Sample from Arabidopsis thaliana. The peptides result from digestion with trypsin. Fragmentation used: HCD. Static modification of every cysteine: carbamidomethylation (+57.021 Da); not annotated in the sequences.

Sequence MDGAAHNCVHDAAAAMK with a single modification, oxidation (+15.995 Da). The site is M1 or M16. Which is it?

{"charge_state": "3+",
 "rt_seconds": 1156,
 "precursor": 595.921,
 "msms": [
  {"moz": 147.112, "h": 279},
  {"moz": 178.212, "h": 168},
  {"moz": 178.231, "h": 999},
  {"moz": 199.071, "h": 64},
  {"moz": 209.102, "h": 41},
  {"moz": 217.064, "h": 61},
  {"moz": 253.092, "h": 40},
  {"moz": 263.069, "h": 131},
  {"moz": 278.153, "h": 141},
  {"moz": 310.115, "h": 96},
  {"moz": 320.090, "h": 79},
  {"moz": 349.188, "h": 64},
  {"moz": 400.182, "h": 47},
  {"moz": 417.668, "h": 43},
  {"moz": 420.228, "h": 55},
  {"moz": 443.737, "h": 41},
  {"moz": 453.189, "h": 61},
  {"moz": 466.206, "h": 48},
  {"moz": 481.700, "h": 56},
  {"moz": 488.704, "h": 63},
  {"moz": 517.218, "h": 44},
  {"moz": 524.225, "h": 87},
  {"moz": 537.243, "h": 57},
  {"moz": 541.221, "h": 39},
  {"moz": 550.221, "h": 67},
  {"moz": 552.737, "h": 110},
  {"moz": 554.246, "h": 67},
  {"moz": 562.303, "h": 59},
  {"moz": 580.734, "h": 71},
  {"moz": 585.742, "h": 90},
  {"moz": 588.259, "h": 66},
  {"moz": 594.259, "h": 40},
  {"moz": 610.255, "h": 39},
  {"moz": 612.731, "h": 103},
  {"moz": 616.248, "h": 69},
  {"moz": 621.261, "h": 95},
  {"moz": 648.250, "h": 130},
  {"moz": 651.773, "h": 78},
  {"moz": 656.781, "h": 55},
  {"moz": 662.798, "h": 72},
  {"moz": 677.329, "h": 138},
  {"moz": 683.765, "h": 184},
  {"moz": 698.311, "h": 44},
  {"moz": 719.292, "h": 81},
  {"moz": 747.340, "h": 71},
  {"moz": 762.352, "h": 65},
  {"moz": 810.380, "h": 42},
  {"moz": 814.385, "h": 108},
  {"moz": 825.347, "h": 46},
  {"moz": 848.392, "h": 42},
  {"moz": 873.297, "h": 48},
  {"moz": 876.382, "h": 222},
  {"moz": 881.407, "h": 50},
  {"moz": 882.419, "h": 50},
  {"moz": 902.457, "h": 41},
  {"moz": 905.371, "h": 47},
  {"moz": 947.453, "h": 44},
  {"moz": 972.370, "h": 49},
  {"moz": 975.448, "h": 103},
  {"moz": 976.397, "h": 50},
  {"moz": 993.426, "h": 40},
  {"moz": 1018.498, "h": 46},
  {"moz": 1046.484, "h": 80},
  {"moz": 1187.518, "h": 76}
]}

Ion(s) y2 at 278.153, y7 at 677.329 and b13(2+) at 683.765: match for M1, no match for M16. Site = M1; peptide = M(ox)DGAAHNCVHDAAAAMK.

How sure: 0.99
Peak identities: 147.112 y1, 278.153 y2, 349.188 y3, 420.228 y4, 562.303 y6, 677.329 y7, 814.385 y8, 537.243 y10(2+), 1187.518 y11, 594.259 y11(2+), 662.798 y12(2+), 698.311 y13(2+), 762.352 y15(2+), 263.069 b2, 320.090 b3, 873.297 b8, 972.370 b9, 612.731 b11(2+), 648.250 b12(2+), 683.765 b13(2+), 719.292 b14(2+), 199.071 b2-64